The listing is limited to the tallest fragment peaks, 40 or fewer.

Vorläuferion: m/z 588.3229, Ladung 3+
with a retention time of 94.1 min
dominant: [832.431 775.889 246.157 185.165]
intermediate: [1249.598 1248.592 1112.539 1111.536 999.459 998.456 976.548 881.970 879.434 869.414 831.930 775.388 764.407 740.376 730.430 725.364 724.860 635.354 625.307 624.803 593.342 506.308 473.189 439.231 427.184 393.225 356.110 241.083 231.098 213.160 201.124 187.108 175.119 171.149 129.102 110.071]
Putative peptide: AKPTLM(ox)LLDGNSLAFR 0.90
Modified residues: oxidation on M6 | Molecular formula: C78H131N21O23S | Calculated monoisotopic mass: 1761.9447 Da | Precursor mass error: +1.2 ppm | Share of listed intensity explained: 12% | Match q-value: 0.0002 | From protein: DNA polymerase I (polA, P9WNU5) | Position in protein: 13-28 | Stretches of unproven order: A1-L8, G10-N11, A14-F15
Assigned peaks: 175.119 y1+; 393.225 y3+; 506.308 y4+; 593.342 y5+; 764.407 y7+; 879.434 y8+
Probable second peptide in the scan: LVEEDVLTSIHIEEHEIDAR, charge 4, m/z 587.55; its peaks: 213.160 b2+; 246.157 y2+; 869.414 y7+; 998.456 y8+; 1111.536 y9+; 1248.592 y10+

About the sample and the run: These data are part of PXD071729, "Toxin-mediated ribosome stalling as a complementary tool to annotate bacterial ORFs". The origin of the sample is Mycobacterium tuberculosis H37Rv. Proteins were subjected to digestion with trypsin. Recorded on Orbitrap Eclipse.